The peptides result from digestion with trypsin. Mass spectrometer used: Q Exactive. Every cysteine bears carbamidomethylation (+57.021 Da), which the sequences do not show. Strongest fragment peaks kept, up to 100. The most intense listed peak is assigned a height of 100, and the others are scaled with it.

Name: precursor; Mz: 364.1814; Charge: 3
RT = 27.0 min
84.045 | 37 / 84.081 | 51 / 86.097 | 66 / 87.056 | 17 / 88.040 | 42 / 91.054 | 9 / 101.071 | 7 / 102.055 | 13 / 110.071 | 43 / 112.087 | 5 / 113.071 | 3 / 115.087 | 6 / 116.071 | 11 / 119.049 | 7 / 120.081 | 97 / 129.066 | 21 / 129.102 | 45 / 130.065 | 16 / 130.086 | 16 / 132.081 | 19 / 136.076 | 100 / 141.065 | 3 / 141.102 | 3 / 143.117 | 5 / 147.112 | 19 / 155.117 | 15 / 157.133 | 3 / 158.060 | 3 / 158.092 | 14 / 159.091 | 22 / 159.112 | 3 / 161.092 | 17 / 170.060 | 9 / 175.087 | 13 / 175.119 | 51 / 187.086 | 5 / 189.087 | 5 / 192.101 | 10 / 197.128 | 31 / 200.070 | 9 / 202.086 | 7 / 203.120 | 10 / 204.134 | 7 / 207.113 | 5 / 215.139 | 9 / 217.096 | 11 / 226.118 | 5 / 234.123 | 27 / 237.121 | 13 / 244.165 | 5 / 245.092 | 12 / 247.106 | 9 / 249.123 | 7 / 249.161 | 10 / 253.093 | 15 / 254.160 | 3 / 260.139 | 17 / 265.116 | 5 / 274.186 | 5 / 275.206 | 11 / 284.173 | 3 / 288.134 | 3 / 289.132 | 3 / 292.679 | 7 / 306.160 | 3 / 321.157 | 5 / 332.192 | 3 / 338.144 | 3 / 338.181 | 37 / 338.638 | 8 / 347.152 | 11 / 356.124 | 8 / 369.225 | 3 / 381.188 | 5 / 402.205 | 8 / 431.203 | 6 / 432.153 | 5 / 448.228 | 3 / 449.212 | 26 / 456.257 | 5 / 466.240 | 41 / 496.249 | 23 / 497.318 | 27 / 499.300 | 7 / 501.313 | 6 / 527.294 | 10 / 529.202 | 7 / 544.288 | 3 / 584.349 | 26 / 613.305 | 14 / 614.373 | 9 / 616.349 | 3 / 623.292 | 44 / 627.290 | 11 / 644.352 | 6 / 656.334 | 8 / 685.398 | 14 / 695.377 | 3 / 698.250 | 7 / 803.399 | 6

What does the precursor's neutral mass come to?
With 1.00728 as the proton mass, (m/z − 1.00728) × 3 = 1089.522 Da.

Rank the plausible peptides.
TWFEHDKK - 0.99

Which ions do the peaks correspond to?
imm E-18 at 84.045 | imm K-17 at 84.081 | imm D at 88.040 | imm E at 102.055 | imm H at 110.071 | imm F at 120.081 | y1-18 at 129.102 | y1-17 at 130.086 | y1 at 147.112 | imm W at 159.091 | a2 at 260.139 | y2 at 275.206 | b2 at 288.134 | y6^2+ at 402.205 | y4 at 527.294 | y5 at 656.334 | y6 at 803.399

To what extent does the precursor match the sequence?
The calculated m/z equals 364.1821; accordingly, the error equals -1.8 ppm.